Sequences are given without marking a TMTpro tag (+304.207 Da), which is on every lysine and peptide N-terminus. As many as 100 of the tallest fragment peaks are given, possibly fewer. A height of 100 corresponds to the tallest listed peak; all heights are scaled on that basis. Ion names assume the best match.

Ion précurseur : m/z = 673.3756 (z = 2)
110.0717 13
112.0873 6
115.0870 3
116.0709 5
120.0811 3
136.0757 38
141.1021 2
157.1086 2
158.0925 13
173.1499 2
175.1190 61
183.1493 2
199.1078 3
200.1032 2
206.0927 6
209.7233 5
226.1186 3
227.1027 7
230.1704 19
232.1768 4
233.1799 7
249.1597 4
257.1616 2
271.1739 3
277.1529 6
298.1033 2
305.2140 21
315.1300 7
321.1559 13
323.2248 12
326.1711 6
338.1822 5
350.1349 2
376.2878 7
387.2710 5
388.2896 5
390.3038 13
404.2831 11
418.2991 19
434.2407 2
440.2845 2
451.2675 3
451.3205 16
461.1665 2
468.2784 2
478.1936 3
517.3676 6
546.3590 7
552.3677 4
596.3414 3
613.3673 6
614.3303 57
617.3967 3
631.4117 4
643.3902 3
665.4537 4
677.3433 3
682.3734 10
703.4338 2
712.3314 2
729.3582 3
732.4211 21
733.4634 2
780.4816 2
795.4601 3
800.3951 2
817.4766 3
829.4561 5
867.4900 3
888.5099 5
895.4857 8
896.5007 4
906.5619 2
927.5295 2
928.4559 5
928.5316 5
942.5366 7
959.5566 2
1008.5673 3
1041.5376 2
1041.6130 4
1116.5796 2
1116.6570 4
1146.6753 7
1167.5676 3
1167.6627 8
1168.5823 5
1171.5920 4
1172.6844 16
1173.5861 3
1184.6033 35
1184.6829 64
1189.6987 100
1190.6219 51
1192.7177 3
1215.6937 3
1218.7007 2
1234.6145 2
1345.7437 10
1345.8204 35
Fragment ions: 175.1190: y1 +R, 338.1822: y2 +Y, 451.2675: y3 +L, 614.3303: y4 +Y, 729.3582: y5 +D, 800.3951: y6 +A, 928.4559: y7 +Q, 418.2991: b1 +I, 546.3590: b2 +Q, 617.3967: b3 +A, 732.4211: b4 +D, 895.4857: b5 +Y, 1008.5673: b6 +L, 157.1086: y1-H2O, 158.0925: y1-NH3, 321.1559: y2-NH3, 434.2407: y3-NH3, 712.3314: y5-NH3, 390.3038: a1, 867.4900: a5, 1345.7437: precursor, 315.1300: int QAD, 350.1349: int ADY, 478.1936: int QADY, 112.0873: immonium R-NH3, 136.0757: immonium Y, 305.2140: intact tag
Best hit: IQADYLYR (prob. 99%)
Modified residues: only the fixed ones | Elemental formula: C56[13C]7H97N13[15N]2O17 | Calculated monoisotopic mass: 1344.7362 Da | Cleavages seen: 7 of 7 | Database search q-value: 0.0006 | Taxon: Homo sapiens | Observed mass: 1344.737 Da | Termini: one end was not made by the enzyme | Residues the ladder does not order: none

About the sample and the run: Sample origin: Homo sapiens. The digest was prepared with trypsin. The measurements were made on Q Exactive HF-X. Multiply charged fragments may be listed at their singly charged m/z, since the data were charge-deconvoluted.